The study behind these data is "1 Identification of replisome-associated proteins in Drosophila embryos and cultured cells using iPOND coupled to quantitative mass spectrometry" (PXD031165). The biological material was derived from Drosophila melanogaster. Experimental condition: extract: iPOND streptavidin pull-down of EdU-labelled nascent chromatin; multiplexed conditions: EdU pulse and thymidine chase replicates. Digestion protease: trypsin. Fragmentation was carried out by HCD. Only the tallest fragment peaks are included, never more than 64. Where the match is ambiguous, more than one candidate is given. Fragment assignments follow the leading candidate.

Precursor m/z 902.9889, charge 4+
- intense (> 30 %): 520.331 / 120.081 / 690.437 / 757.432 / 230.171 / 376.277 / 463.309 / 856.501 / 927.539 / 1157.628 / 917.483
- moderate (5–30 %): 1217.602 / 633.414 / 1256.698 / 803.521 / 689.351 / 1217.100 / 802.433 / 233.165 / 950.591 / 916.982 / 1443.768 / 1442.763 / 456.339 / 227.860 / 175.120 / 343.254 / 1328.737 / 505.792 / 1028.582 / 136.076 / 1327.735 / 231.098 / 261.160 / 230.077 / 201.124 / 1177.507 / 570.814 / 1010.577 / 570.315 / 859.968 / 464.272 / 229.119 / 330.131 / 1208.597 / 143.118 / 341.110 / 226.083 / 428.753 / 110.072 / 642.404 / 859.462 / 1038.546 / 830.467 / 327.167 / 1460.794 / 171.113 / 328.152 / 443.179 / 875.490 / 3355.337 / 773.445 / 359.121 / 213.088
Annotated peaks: y1 (376.277), y2 (463.309), y3 (520.331), y4 (633.414), y5 (690.437), y6 (803.521), y7 (950.591), b14^2 (859.462), b15^2 (916.982), b20^2 (1217.100), b20-NH3^2 (1208.597), int(END-H2O) (341.110), int(END) (359.121), imm F (120.081), cleaved tag (230.171), b14^2+i (859.968), b15^2+i (917.483), b20^2+i (1217.602)
Shortlist: {"LLGEDVATEVADK(+229.16)FDLEENDLLFLGIGSK(+229.16)": 0.90}
PTMs: a TMT 6/10/11-plex tag on K13 and a TMT 6/10/11-plex tag on K29; Formula: C157[13C]8H264N34[15N]2O53; Calculated monoisotopic mass: 3607.9279 Da; Precursor mass error: -0.4 ppm; Backbone bonds with an ion: 10 of 28; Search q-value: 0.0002